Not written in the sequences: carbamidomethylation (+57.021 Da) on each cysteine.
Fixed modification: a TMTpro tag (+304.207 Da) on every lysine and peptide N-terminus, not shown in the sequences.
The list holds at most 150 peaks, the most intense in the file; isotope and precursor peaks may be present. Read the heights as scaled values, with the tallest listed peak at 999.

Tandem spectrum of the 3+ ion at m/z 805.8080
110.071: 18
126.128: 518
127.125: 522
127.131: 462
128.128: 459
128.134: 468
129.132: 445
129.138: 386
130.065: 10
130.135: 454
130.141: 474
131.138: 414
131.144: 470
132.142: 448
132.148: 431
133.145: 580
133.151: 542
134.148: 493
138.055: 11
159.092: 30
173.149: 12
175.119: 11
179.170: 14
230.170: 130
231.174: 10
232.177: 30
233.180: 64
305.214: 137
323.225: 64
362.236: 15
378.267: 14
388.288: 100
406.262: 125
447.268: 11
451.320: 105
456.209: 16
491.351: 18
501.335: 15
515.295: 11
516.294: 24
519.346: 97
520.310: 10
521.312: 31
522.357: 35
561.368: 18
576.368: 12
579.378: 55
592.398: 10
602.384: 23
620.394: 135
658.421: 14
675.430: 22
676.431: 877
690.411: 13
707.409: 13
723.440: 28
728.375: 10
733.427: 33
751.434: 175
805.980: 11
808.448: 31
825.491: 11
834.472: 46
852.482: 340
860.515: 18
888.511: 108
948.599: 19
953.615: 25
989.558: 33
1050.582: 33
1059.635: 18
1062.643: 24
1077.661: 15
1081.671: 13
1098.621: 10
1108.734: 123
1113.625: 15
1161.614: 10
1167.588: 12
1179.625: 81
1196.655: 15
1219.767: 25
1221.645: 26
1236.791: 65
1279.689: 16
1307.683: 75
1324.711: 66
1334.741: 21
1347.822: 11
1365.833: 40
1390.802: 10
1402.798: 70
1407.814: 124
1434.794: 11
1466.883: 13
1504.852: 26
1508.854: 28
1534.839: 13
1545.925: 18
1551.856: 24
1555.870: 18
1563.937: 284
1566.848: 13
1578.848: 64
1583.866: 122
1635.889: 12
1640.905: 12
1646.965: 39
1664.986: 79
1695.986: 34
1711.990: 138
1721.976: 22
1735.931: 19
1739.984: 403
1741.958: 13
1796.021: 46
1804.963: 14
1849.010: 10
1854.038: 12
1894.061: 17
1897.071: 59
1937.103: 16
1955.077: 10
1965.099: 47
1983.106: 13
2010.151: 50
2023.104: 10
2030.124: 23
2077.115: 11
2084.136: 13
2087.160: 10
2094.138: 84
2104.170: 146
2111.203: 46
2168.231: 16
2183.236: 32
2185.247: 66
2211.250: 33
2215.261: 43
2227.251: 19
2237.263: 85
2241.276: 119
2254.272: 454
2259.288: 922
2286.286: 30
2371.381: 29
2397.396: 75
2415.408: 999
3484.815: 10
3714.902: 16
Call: TLTMTPTEQKPGAK (0.99)
Modifications: only the fixed ones
Theoretical neutral mass: 2414.4025 Da
Explained intensity: 76%
Bonds covered: 13 of 13
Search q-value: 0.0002
Protein's organism: Rattus norvegicus
Measured neutral mass: 2414.402 Da
Order taken from the database: none
Peak annotations:
| m/z | ion |
|---|---|
| 126.128 | tag reporter |
| 127.125 | tag reporter |
| 127.131 | tag reporter |
| 128.128 | tag reporter |
| 128.134 | tag reporter |
| 129.132 | tag reporter |
| 129.138 | tag reporter |
| 130.135 | tag reporter |
| 130.141 | tag reporter |
| 131.138 | tag reporter |
| 131.144 | tag reporter |
| 132.142 | tag reporter |
| 132.148 | tag reporter |
| 133.145 | tag reporter |
| 133.151 | tag reporter |
| 134.148 | tag reporter |
| 305.214 | tag ion |
| 378.267 | a1 |
| 406.262 | b1 |
| 451.320 | y1 |
| 456.209 | int PTEQ |
| 491.351 | a2 |
| 501.335 | b2-H2O |
| 519.346 | b2 |
| 522.357 | y2 |
| 561.368 | y3-H2O |
| 579.378 | y3 |
| 592.398 | a3 |
| 602.384 | b3-H2O |
| 620.394 | b3 |
| 658.421 | y4-H2O |
| 676.431 | y4 |
| 690.411 | int EQK |
| 723.440 | a4 |
| 733.427 | b4-H2O |
| 751.434 | b4 |
| 834.472 | b5-H2O |
| 852.482 | b5 |
| 888.511 | int PTEQK |
| 1050.582 | b7 |
| 1108.734 | y5 |
| 1161.614 | b8-H2O |
| 1179.625 | b8 |
| 1219.767 | y6-NH3 |
| 1236.791 | y6 |
| 1279.689 | a9 |
| 1307.683 | b9 |
| 1347.822 | y7-H2O |
| 1365.833 | y7 |
| 1466.883 | y8 |
| 1545.925 | y9-H2O |
| 1563.937 | y9 |
| 1646.965 | y10-H2O |
| 1664.986 | y10 |
| 1711.990 | a10 |
| 1721.976 | b10-H2O |
| 1739.984 | b10 |
| 1796.021 | y11 |
| 1894.061 | b12 |
| 1897.071 | y12 |
| 1937.103 | a13 |
| 1965.099 | b13 |
| 2010.151 | y13 |
| 2415.408 | precursor |

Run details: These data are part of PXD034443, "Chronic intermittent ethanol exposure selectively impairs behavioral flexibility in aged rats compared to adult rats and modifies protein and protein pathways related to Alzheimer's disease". The sample derives from Rattus norvegicus. Sample details: material: hippocampus; time: young adult (8 weeks old at start); tmt mix: ethanol gavage and water gavage rats; fraction: 13. Digestion of the proteins employed trypsin. Measured on Q Exactive HF.